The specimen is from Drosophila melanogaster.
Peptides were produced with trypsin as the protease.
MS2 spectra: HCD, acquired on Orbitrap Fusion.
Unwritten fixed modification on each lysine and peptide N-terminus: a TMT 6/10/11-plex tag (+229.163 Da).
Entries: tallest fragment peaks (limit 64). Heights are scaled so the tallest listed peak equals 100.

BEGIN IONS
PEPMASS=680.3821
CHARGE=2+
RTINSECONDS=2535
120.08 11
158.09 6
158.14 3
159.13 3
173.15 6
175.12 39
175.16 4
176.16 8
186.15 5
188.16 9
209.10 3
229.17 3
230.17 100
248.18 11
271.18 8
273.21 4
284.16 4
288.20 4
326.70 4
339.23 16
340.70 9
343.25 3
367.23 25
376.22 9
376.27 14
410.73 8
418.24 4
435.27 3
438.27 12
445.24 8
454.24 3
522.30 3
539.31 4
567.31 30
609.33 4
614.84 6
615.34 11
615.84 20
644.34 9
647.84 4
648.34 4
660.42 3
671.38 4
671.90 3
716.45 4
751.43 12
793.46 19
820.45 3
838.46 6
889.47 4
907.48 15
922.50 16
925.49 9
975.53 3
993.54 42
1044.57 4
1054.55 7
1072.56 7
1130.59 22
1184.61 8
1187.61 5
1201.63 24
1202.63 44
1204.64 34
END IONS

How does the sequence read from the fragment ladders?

From precursor m/z 680.3821 and charge 2+, the neutral mass comes to 1358.750 Da.

For the y series, read from the C-terminus and start from water plus a proton (19.018):
y1 175.12: +156.10 = R
y2 288.20: +113.08 = L/I
y3 435.27: +147.07 = F
y4 522.30: +87.03 = S
y5 609.33: +87.03 = S
y7 793.46: +184.13 = perhaps A + L/I (order unknown)
y8 922.50: +129.04 = E
y9 993.54: +71.04 = A
From the last y ion to the whole peptide (MH+): 366.22 = H with the terminal +229.16

Beginning at a proton (1.007), read the b ions from the N-terminus:
b1 367.23: +366.22 = H with the terminal +229.16
b2 438.27: +71.04 = A
b3 567.31: +129.04 = E
b5 751.43: +184.12 = perhaps A + L/I (order unknown)
b6 838.46: +87.03 = S
b7 925.49: +87.03 = S
b8 1072.56: +147.07 = F
Difference between MH+ less water and the last b ion: 269.19 = perhaps L/I + R (order unknown)

Combined: HAE[184.12 Da]SSFLR. These steps give only the mass of each gap. L = Leu or Ile.

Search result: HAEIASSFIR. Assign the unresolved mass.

- IA: calculated 184.121, observed 184.12
Total: 1358.751 Da calculated, 1358.750 Da from the precursor.

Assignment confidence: 99%
What each peak is: cleaved tag 230.17 | y(9) 993.54 | y(1) 175.12 | b(3) 567.31 | b(1) 367.23 | y(7) 793.46 | y(8) 922.50 | a(1) 339.23 | b(7)-18 907.48 | b(2) 438.27 | b(5) 751.43 | Imm-F 120.08 | b(7) 925.49 | b(5)^2 376.22 | y(2)-17 271.18 | b(6)-18^2 410.73 | b(8) 1072.56 | b(8)-18 1054.55 | y(1)-17 158.09 | b(6) 838.46 | p-18^2 671.38 | y(2) 288.20 | a(8) 1044.57 | a(3) 539.31 | y(5) 609.33 | y(3)-17 418.24 | b(7)-18^2 454.24 | y(4) 522.30 | b(6)-18 820.45 | y(9)-18 975.53 | y(3) 435.27